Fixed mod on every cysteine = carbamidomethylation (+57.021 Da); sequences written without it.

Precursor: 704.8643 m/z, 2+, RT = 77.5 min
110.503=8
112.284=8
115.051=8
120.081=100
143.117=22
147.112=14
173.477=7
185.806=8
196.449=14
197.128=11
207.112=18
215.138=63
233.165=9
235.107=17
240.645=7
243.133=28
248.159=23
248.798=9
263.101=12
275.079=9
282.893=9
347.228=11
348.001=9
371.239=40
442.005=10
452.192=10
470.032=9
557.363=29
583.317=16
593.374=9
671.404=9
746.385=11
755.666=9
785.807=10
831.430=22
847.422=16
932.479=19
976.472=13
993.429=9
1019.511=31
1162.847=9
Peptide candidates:
  ELFSTCNPIVTK	confident, 99%
Mods: only the fixed ones | Elemental formula: C62H101N15O20S | Precursor mass error: +5.1 ppm | Cleavages seen: 9 of 11 | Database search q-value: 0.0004 | Protein: Heat shock protein 4b (HSPA4, A0A671WZR4) | Measured neutral mass: 1407.714 Da | Order not shown by the fragments: E1-L2, P8-I9
Assigned peaks: {"imm. F": 120.081, "y1": 147.112, "internal FS-CO": 207.112, "a2": 215.138, "internal FS": 235.107, "b2": 243.133, "y2": 248.159, "internal CN": 275.079, "y3": 347.228, "y5": 557.363, "y6": 671.404, "y7": 831.430, "y8": 932.479, "y9": 1019.511}

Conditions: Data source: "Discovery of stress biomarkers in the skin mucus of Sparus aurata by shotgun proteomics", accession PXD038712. Taxonomy: Sparus aurata. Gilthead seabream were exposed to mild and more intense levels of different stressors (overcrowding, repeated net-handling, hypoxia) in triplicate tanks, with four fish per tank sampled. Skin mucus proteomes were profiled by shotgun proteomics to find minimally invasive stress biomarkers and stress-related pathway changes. Conditions of this sample: material: skin mucus; treatment: hypoxia. Protein cleavage by trypsin. MS/MS acquired on Q Exactive.